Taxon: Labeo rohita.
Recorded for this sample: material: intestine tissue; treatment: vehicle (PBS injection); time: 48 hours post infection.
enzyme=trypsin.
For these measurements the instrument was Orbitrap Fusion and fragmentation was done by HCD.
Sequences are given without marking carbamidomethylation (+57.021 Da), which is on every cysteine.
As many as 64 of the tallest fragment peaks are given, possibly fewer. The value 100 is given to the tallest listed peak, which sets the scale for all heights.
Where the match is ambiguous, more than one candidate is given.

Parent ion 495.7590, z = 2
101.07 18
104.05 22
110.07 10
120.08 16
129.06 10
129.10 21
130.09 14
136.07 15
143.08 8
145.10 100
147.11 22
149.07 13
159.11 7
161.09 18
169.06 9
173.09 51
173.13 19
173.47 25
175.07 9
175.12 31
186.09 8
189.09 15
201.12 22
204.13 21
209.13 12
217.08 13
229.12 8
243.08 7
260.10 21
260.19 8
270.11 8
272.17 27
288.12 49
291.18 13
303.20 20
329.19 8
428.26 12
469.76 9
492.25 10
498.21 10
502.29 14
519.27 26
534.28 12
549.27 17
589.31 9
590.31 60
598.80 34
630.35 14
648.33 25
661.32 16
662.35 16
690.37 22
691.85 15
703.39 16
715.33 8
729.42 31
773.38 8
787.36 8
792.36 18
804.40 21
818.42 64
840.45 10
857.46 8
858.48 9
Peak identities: y1 +K 147.11, y2 +G 204.13, y3 +V 303.20, y5 +SE 519.27, y6 +A 590.31, y7 +L 703.39, y8 +D 818.42, b2 +TA 173.09, b3 +D 288.12, y1-H2O 129.10, y1-NH3 130.09, b3-H2O 270.11, a2 145.10
Hits:
1) TADLASEVGK, 99%
Matched intensity: 39%
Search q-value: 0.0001
Protein match: Glycoprotein hormones alpha chain (ROHU_006171, A0A498MS17)
Residues: 427-436
Protein's organism: Labeo rohita
Observed mass: 989.503 Da